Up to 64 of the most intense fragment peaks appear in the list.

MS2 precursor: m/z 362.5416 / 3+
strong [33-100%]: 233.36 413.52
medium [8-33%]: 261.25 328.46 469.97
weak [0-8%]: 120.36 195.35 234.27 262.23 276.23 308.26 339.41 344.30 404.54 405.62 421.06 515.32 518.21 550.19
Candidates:
1) FILGHLETR (firm)
Modified residues: none
Elemental formula: C50H80N14O13
Monoisotopic mass: 1084.6029 Da
Precursor error: +0.0 ppm
Explained intensity: 85%
Backbone bonds with an ion: 5 of 8
Termini: one end was not made by the enzyme
Peak labels: a2 (233.36), b2 (261.25), y2 (276.23), y5++ (328.46), y7++ (413.52), y8++ (469.97), y4 (518.21)

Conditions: Sample details: run type: standard; material: synthetic tryptic peptide pool. Setup: Orbitrap Fusion ETD, CID. Fragments were measured at unit resolution, so match them within 0.5 m/z. Sample: chemically synthesised peptides.